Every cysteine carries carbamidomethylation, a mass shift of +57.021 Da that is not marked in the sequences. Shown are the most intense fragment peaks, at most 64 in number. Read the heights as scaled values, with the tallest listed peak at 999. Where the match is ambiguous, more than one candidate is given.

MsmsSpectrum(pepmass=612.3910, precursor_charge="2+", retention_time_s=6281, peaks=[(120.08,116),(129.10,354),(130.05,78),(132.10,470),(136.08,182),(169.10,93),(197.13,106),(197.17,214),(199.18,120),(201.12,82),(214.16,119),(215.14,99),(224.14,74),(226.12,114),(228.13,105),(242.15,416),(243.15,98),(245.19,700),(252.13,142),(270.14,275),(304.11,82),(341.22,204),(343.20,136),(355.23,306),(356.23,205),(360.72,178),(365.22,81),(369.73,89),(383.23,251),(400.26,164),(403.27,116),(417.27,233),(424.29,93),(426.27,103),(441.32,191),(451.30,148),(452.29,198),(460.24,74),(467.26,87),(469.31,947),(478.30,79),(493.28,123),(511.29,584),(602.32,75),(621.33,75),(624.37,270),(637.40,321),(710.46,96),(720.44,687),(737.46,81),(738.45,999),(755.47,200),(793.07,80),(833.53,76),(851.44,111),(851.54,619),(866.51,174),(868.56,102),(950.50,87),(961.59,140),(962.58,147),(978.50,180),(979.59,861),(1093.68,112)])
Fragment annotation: y1 at 132.10, y2 at 245.19, y7 at 755.47, y8 at 868.56, b2 at 243.15, b3 at 356.23, b4 at 469.31, b6 at 637.40, b7 at 738.45, b7^2 at 369.73, b8 at 851.54, b8^2 at 426.27, b9 at 979.59, y3-H2O at 355.23, y7-H2O at 737.46, b2-NH3 at 226.12, b4-H2O at 451.30, b4-NH3 at 452.29, b7-H2O at 720.44, b7-H2O^2 at 360.72, b8-H2O at 833.53, b8-H2O^2 at 417.27, b9-H2O at 961.59, b9-NH3 at 962.58, a4 at 441.32, a7 at 710.46, internal PA at 169.10, internal TL-H2O at 197.13, internal LQ-CO at 214.16, internal TL at 215.14, internal NL at 228.13, internal LQ at 242.15, internal PAT-H2O at 252.13, internal PAT at 270.14, internal NLL at 341.22, internal TLQ at 343.20, internal LPAT at 383.23, internal PATLQ at 511.29, internal PATLQL at 624.37
Leading candidate: KNLLPATLQLI (confidence 0.99)
Monoisotopic mass: 1222.7649 Da; Explained intensity: 79%; Bonds covered: 8 of 10; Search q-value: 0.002; Observed mass: 1222.767 Da; Peptide ends: one end was not made by the enzyme

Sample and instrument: Enzyme: Asp-N. Spectra were acquired by HCD fragmentation; the instrument was Orbitrap Exploris 480.